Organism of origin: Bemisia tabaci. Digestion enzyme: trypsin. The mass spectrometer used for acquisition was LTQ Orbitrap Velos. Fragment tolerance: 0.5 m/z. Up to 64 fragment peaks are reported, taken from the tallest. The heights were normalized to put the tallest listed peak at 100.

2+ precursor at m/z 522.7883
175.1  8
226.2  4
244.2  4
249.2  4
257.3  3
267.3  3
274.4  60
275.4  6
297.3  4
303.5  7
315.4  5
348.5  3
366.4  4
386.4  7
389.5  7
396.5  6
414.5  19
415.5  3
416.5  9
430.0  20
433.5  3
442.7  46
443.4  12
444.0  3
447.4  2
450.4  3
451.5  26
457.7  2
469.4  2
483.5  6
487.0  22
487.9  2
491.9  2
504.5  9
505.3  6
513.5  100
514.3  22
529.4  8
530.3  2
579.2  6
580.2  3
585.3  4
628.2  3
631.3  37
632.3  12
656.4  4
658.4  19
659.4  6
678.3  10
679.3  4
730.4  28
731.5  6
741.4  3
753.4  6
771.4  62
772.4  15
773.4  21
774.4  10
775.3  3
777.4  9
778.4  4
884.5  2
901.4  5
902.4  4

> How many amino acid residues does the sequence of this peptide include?
It contains 9 residues.

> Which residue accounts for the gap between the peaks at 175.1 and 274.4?
The gap equals 99.3 and corresponds to valine (V), which has a residue mass of 99.1.

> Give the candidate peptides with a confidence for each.
ADKVLEDVR
Confidence: very high

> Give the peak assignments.
175.1 is y1 | 274.4 is y2 | 430.0 is y7 2+ | 513.5 is parent-H2O 2+ | 631.3 is y5 | 632.3 is y5 isotope | 656.4 is b6 | 730.4 is y6 | 731.5 is y6 isotope | 753.4 is b7-H2O | 771.4 is b7 | 772.4 is b7 isotope

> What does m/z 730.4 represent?
m/z 730.4, ion y6, the last 6 residues (VLEDVR), charge 1+.